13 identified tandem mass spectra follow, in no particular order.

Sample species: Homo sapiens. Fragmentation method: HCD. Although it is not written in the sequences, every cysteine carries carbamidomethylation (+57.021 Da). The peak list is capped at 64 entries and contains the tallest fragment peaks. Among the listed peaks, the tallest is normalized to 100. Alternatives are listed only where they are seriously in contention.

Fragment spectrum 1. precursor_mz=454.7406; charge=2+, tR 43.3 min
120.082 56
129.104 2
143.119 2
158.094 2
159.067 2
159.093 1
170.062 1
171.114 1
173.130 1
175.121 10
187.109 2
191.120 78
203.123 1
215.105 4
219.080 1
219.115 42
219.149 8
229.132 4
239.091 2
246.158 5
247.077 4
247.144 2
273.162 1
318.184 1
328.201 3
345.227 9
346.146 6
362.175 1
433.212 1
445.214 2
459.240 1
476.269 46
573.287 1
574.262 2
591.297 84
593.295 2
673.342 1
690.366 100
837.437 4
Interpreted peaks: y1 (175.121) | y2 (246.158) | y3 (345.227) | y4 (476.269) | y5 (591.297) | y6 (690.366) | y7 (837.437) | b2 (219.115) | b3 (318.184) | b4 (433.212) | y1-NH3 (158.094) | y2-NH3 (229.132) | y3-NH3 (328.201) | y4-NH3 (459.240) | y5-H2O (573.287) | y6-NH3 (673.342) | a2 (191.120) | VA-CO internal (143.119) | VA internal (171.114) | VD-CO internal (187.109) | VD internal (215.105) | DM-CO internal (219.080) | DM internal (247.077) | FV internal (247.144) | VDM internal (346.146) | FVD internal (362.175) | VDMV internal (445.214) | F immonium (120.082)
Proposed peptides:
1) AFVDMVAR | 99%
Matched intensity: 95%; Residues whose order the peaks leave open: none

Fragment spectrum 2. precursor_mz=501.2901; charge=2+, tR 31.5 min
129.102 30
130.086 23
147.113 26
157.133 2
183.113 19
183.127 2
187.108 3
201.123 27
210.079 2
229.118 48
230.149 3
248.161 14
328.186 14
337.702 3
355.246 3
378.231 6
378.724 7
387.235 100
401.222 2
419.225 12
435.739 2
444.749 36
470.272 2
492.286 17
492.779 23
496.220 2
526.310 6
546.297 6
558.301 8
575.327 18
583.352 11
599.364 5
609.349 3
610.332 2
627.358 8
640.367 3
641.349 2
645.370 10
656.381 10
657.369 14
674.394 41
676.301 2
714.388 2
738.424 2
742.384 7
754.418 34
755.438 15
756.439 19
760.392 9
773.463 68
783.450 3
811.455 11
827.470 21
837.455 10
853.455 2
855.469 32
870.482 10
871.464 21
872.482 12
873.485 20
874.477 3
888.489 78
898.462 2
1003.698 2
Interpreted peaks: y1 (147.113) | y2 (248.161) | y4 (419.225) | y5 (575.327) | y6 (674.394) | y6 2+ (337.702) | y7 (773.463) | y7 2+ (387.235) | y8 (888.489) | y8 2+ (444.749) | b2 (229.118) | b3 (328.186) | b5 (583.352) | b7 (754.418) | b8 (855.469) | y1-H2O (129.102) | y1-NH3 (130.086) | y2-H2O (230.149) | y5-NH3 (558.301) | y6-H2O (656.381) | y6-NH3 (657.369) | y7-NH3 (756.439) | y7-H2O 2+ (378.231) | y7-NH3 2+ (378.724) | y8-H2O (870.482) | y8-NH3 (871.464) | y8-H2O 2+ (435.739) | b8-H2O (837.455) | a2 (201.123) | a8 (827.470) | prec-H2O 2+ (492.286) | prec-NH3 2+ (492.779) | VVR internal (355.246) | DVVR internal (470.272)
Proposed peptides:
1) LDVVRGNTK | 99%
Matched intensity: 82%; Residues whose order the peaks leave open: G6-N7

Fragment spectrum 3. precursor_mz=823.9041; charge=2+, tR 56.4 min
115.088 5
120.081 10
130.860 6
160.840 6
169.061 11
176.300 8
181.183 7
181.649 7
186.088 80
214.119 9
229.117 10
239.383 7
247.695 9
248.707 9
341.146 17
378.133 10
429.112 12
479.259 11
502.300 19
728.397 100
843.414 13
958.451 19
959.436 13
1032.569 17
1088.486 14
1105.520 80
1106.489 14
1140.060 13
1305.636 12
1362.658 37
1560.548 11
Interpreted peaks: y4 (502.300) | y6 (728.397) | y8 (958.451) | y9 (1105.520) | y11 (1305.636) | y12 (1362.658) | b2 (186.088) | y9-NH3 (1088.486) | b2-NH3 (169.061) | NV internal (214.119) | PEN internal (341.146) | FDD internal (378.133) | F immonium (120.081)
Proposed peptides:
1) ANVGSLFDDPENLQK | 99%
Matched intensity: 70%; Residues whose order the peaks leave open: A1-N2, S5-L6, P10-E11, N12-K15

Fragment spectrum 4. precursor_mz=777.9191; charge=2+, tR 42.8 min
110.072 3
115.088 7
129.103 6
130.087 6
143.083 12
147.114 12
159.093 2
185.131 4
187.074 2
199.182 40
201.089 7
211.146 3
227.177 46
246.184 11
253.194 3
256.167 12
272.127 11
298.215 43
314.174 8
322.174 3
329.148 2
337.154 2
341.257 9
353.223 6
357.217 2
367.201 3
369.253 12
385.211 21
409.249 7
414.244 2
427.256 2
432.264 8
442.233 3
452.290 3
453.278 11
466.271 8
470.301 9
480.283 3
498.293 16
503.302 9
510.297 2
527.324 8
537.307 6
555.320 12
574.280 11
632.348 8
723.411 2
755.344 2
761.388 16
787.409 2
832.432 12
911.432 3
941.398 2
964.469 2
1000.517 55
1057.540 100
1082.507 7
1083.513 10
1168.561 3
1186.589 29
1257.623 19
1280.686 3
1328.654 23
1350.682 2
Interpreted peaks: y1 (147.114) | y2 (246.184) | y3 (432.264) | y4 (503.302) | y5 (632.348) | y6 (761.388) | y7 (832.432) | y9 (1000.517) | y10 (1057.540) | y11 (1186.589) | y12 (1257.623) | y13 (1328.654) | b2 (227.177) | b3 (298.215) | b4 (369.253) | b5 (498.293) | b6 (555.320) | b8 (723.411) | y1-H2O (129.103) | y1-NH3 (130.087) | b5-H2O (480.283) | b6-H2O (537.307) | a2 (199.182) | a4 (341.257) | a5 (470.301) | a6 (527.324) | AA-CO internal (115.088) | AA internal (143.083) | LA internal (185.131) | EG internal (187.074) | AE internal (201.089) | LAA internal (256.167) | AAE internal (272.127) | AAEG internal (329.148) | LAAE internal (385.211) | W immonium (159.093)
Proposed peptides:
1) LLAAEGPAAQ(+0.98)EAWVK | 99%
Matched intensity: 83%; Residues whose order the peaks leave open: P7-A8

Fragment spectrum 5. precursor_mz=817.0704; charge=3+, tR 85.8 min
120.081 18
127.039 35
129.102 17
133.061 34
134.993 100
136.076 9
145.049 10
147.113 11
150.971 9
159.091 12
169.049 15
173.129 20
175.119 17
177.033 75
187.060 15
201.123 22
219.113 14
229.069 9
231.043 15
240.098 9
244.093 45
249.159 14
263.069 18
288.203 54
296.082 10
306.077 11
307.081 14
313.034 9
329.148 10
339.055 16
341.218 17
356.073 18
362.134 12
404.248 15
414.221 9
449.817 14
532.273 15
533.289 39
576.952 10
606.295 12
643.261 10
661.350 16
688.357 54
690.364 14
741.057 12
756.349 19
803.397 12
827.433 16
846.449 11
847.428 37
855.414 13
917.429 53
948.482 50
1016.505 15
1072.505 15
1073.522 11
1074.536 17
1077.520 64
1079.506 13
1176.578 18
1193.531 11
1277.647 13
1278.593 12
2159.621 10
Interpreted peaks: y1 (147.113) | y4 (404.248) | y5 (533.289) | y6 (661.350) | y7 (847.428) | y8 (948.482) | y9 (1077.520) | y10 (1176.578) | y11 (1277.647) | b9 (1072.505) | y1-H2O (129.102) | W immonium (159.091)
Proposed peptides:
1) QGQSWKEEVVTVETWQEGSLK picked at isotope +1 | 90%
Matched intensity: 23%; Residues whose order the peaks leave open: Q1-V9, G18-L20

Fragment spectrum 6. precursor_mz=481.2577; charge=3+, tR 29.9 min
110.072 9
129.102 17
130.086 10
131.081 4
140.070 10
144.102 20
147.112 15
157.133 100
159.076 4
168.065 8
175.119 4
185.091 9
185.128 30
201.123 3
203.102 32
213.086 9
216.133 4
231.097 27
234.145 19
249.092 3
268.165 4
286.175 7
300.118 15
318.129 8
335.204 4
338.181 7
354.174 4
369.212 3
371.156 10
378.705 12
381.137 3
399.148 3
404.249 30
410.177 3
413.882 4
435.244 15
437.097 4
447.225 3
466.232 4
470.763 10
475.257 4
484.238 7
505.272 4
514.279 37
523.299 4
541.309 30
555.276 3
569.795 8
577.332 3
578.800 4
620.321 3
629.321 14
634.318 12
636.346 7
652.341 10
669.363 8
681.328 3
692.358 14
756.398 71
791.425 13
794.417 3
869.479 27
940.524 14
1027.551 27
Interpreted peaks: y1 (147.112) | y2 (234.145) | y4 (404.249) | y5 (541.309) | y6 (669.363) | y7 (756.398) | y7 2+ (378.705) | y8 (869.479) | y8 2+ (435.244) | y9 (940.524) | y9 2+ (470.763) | y10 (1027.551) | y10 2+ (514.279) | y11 2+ (578.800) | y12 2+ (629.321) | b2 (185.128) | b3 (286.175) | y1-H2O (129.102) | y1-NH3 (130.086) | y2-H2O (216.133) | y5-H2O (523.299) | y6-NH3 (652.341) | y10-H2O 2+ (505.272) | y11-H2O 2+ (569.795) | y12-H2O 2+ (620.321) | b3-H2O (268.165) | b5-H2O (484.238) | b6-H2O (555.276) | a2 (157.133) | prec-H2O 3+ (475.257) | SA-CO internal (131.081) | SA internal (159.076) | LS internal (201.123) | TE-CO internal (203.102) | TE-H2O internal (213.086) | TE internal (231.097) | TES-H2O internal (300.118) | TES internal (318.129) | SQHG internal (410.177) | H immonium (110.072)
Proposed peptides:
1) ALTESALSQHGLSK | 99%
Matched intensity: 81%; Residues whose order the peaks leave open: A1-L2, G11-L12

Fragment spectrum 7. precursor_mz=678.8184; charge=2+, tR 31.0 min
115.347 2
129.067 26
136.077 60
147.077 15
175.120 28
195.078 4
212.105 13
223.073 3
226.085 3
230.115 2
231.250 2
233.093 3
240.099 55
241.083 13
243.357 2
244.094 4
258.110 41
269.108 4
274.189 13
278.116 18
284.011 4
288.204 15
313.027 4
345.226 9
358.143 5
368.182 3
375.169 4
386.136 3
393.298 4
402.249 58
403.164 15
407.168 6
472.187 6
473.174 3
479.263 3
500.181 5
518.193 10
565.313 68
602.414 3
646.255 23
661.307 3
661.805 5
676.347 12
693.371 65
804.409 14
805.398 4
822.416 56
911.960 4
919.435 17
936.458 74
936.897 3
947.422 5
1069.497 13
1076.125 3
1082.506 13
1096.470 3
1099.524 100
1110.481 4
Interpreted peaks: y1 (175.120) | y2 (274.189) | y3 (345.226) | y4 (402.249) | y5 (565.313) | y6 (693.371) | y7 (822.416) | y8 (936.458) | y9 (1099.524) | b2 (258.110) | y6-NH3 (676.347) | y7-H2O (804.409) | y8-NH3 (919.435) | y9-NH3 (1082.506) | b2-H2O (240.099) | b2-NH3 (241.083) | b3-H2O (403.164) | b4-NH3 (518.193) | b5-H2O (646.255) | a2 (230.115) | GA internal (129.067) | NE-H2O internal (226.085) | NE internal (244.094) | YN internal (278.116) | Y immonium (136.077)
Proposed peptides:
1) EQYNEQYGAVR | 99%
Matched intensity: 83%; Residues whose order the peaks leave open: E1-Q2

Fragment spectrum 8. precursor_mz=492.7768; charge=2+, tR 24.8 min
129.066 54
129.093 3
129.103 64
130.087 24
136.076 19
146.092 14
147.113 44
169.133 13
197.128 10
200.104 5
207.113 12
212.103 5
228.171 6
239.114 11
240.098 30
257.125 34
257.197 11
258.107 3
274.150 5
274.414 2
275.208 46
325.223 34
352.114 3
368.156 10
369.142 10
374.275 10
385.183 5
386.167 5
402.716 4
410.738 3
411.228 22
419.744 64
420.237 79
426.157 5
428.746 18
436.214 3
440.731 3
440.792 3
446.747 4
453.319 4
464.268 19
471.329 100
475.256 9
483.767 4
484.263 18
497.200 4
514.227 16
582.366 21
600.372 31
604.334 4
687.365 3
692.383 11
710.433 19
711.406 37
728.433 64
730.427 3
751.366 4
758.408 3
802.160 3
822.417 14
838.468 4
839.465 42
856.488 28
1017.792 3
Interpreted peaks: y1 (147.113) | y2 (275.208) | y3 (374.275) | y4 (471.329) | y5 (600.372) | y6 (728.433) | y7 (856.488) | y7 2+ (428.746) | y8 2+ (464.268) | b2 (129.066) | b3 (257.125) | b4 (385.183) | b5 (514.227) | y1-H2O (129.103) | y1-NH3 (130.087) | y2-H2O (257.197) | y4-H2O (453.319) | y5-H2O (582.366) | y6-NH3 (711.406) | y7-NH3 (839.465) | y7-H2O 2+ (419.744) | y7-NH3 2+ (420.237) | b3-H2O (239.114) | b3-NH3 (240.098) | b4-NH3 (368.156) | b5-NH3 (497.200) | prec-NH3 2+ (484.263) | PV-CO internal (169.133) | PV internal (197.128) | AQ internal (200.104) | VK internal (228.171) | QE internal (258.107) | PVK internal (325.223) | QQE internal (386.167)
Proposed peptides:
1) GAQQEPVKK | 99%
Matched intensity: 83%; Residues whose order the peaks leave open: none

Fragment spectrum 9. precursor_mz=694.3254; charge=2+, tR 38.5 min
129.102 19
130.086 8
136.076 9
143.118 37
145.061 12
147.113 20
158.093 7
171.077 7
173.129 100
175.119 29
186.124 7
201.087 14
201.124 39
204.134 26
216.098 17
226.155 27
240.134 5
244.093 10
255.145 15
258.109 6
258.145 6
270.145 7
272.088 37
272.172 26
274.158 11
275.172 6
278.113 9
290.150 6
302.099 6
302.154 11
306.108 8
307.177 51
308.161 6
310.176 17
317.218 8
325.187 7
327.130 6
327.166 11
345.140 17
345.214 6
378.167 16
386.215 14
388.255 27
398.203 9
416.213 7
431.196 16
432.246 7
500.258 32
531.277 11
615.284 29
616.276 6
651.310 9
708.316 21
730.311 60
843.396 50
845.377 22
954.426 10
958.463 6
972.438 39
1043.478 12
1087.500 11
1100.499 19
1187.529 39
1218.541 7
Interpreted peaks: y1 (175.119) | y2 (272.172) | y3 (386.215) | y4 (500.258) | y5 (615.284) | y6 (730.311) | y7 (843.396) | y8 (972.438) | y9 (1043.478) | y10 (1100.499) | y11 (1187.529) | b2 (201.124) | b5 (416.213) | y1-NH3 (158.093) | y2-NH3 (255.145) | y8-H2O (954.426) | b3-H2O (270.145) | b4-H2O (327.166) | b5-H2O (398.203) | a2 (173.129) | SG internal (145.061) | AQ(+0.98) internal (201.087) | SGA internal (216.098) | LSG-H2O internal (240.134) | GAQ(+0.98) internal (258.109) | LSG internal (258.145) | SGAQ(+0.98) internal (345.140)
Proposed peptides:
1) SLSGAQ(+0.98)IDDNNPR | 99%
Matched intensity: 54%; Residues whose order the peaks leave open: S1-L2

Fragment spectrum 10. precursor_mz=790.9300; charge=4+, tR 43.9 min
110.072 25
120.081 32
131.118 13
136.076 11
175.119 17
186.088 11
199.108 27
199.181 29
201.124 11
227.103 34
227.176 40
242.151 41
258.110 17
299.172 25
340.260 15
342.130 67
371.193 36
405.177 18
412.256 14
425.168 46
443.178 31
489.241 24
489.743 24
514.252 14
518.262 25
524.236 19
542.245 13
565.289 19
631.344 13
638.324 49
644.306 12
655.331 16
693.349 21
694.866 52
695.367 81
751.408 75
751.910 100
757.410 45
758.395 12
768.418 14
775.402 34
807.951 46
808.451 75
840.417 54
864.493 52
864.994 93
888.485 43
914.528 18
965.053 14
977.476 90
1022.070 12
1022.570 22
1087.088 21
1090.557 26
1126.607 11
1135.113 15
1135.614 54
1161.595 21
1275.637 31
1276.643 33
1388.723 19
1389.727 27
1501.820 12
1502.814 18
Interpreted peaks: y8 (977.476) | y8 2+ (489.241) | y9 (1090.557) | y10 (1161.595) | y11 (1276.643) | y12 (1389.727) | y12 2+ (695.367) | y13 (1502.814) | y13 2+ (751.910) | y20 2+ (1135.113) | b3 (342.130) | y20-NH3 2+ (1126.607) | b5-H2O (565.289) | LLL internal (340.260) | y8 2+ M+1 (489.743)
Proposed peptides:
1) (+42.01)-DSPIKVPLLLSEPINIIDALEMRDAVEK | 90%
Matched intensity: 28%; Residues whose order the peaks leave open: D1-P3, I4-L8, L9-N15, E21-K28

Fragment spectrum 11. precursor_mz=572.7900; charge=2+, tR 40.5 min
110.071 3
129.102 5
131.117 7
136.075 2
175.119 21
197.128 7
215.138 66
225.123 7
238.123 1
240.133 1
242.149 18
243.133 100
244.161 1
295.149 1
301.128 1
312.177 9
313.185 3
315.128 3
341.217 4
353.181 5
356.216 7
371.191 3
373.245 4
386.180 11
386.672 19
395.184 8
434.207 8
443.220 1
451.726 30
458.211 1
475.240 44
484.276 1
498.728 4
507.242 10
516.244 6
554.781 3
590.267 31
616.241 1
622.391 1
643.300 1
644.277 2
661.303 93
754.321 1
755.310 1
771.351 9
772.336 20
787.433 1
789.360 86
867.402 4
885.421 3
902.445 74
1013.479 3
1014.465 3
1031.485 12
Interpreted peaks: y1 (175.119) | y2 (312.177) | y3 (475.240) | y4 (590.267) | y5 (661.303) | y6 (789.360) | y6 2+ (395.184) | y7 (902.445) | y7 2+ (451.726) | y8 (1031.485) | y8 2+ (516.244) | b2 (243.133) | b3 (356.216) | b4 (484.276) | y2-NH3 (295.149) | y3-NH3 (458.211) | y5-NH3 (644.277) | y6-H2O (771.351) | y6-NH3 (772.336) | y6-H2O 2+ (386.180) | y6-NH3 2+ (386.672) | y7-NH3 (885.421) | y8-H2O (1013.479) | y8-NH3 (1014.465) | y8-H2O 2+ (507.242) | b2-H2O (225.123) | a2 (215.138) | IQ internal (242.149) | YH internal (301.128) | IQA internal (313.185) | QAD internal (315.128) | EIQ-H2O internal (353.181) | EIQ internal (371.191) | H immonium (110.071) | Y immonium (136.075)
Proposed peptides:
1) LEIQADYHR | 99%
Matched intensity: 92%; Residues whose order the peaks leave open: none

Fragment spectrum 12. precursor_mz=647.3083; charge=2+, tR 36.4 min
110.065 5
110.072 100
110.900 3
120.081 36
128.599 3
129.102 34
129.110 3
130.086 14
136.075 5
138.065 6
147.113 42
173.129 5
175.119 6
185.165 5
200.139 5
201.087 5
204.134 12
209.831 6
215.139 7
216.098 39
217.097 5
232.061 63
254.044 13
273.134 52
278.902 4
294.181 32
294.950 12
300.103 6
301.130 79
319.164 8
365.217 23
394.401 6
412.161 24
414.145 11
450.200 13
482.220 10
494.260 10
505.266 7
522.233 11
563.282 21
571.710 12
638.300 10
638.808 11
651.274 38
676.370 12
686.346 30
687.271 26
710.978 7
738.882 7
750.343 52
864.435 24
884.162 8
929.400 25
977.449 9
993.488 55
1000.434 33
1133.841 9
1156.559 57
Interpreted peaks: y1 (147.113) | y2 (294.181) | y3 (365.217) | y4 (494.260) | y7 (864.435) | y8 (993.488) | y9 (1156.559) | b2 (301.130) | b5 (687.271) | b7 (929.400) | b8 (1000.434) | y1-H2O (129.102) | y1-NH3 (130.086) | b3-H2O (412.161) | a2 (273.134) | prec-H2O 2+ (638.300) | EA internal (201.087) | H immonium (110.072) | F immonium (120.081) | Y immonium (136.075) | prec-H2O 2+ M+1 (638.808)
Proposed peptides:
1) HYEEQIEAFK | 99%
Matched intensity: 59%; Residues whose order the peaks leave open: E4-Q5

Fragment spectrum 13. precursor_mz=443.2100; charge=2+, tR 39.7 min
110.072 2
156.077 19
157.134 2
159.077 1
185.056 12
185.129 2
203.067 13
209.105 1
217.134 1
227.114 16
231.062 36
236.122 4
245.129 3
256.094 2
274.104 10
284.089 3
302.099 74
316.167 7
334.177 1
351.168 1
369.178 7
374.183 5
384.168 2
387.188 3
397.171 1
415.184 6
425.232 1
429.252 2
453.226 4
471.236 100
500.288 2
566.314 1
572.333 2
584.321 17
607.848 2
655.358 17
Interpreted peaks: y1 (156.077) | y2 (227.114) | y3 (374.183) | y4 (471.236) | y4 2+ (236.122) | y5 (584.321) | y6 (655.358) | b2 (231.062) | b3 (302.099) | b4 (415.184) | y2-H2O (209.105) | y4-H2O (453.226) | b3-H2O (284.089) | b4-H2O (397.171) | a2 (203.067) | a3 (274.104) | a4 (387.188) | AL-CO internal (157.134) | AL internal (185.129) | PF-CO internal (217.134) | PF internal (245.129) | PFA internal (316.167) | ALPF internal (429.252) | H immonium (110.072)
Proposed peptides:
1) DDALPFAH | 99%
Matched intensity: 91%; Residues whose order the peaks leave open: none